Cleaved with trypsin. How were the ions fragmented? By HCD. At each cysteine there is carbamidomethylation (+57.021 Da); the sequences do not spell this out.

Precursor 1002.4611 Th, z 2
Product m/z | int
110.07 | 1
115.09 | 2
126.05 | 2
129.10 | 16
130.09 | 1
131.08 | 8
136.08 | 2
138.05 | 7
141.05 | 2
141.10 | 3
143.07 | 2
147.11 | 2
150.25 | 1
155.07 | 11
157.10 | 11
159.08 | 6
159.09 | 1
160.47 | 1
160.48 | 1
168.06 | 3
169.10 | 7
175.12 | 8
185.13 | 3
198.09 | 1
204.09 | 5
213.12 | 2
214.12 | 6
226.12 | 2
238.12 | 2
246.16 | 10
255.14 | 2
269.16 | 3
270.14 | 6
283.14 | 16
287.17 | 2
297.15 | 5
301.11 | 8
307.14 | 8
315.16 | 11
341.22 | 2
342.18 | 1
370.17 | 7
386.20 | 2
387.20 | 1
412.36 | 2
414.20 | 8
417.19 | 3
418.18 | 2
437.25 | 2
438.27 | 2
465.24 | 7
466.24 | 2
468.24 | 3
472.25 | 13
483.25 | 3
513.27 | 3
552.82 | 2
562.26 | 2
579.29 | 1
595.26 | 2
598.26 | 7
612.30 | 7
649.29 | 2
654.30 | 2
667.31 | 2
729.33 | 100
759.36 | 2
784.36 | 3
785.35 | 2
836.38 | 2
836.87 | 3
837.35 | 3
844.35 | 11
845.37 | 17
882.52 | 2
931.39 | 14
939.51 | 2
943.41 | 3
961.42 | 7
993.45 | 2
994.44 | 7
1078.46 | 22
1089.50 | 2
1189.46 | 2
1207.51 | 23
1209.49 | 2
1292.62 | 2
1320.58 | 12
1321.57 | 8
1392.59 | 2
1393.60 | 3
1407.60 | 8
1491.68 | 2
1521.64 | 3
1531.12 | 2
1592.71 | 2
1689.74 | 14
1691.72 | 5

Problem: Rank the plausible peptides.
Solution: GVGTPANSLEFSDPCPEAR (confidence 0.99)

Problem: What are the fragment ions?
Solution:
729.33,y6
1207.51,y10
1078.46,y9
845.37,y15²⁺
129.10,a2
283.14,int PAN
1689.74,y15
931.39,y8
472.25,y4
1320.58,y11
315.16,b4
844.35,y7
157.10,b2
246.16,y2
1407.60,y12
131.08,int GT-CO
175.12,y1
465.24,b6-H2O
612.30,int PANSLE
169.10,int PA
370.17,int PANS
270.14,int TPA
159.08,int GT
214.12,b3
297.15,b4-H2O
1521.64,y13
483.25,b6
141.10,int PA-CO
836.87,y15-NH3²⁺
993.45,precursor-H2O²⁺
287.17,a4
1592.71,y14
667.31,b8-NH3
386.20,int ANSL
836.38,y15-H2O²⁺
579.29,b7-H2O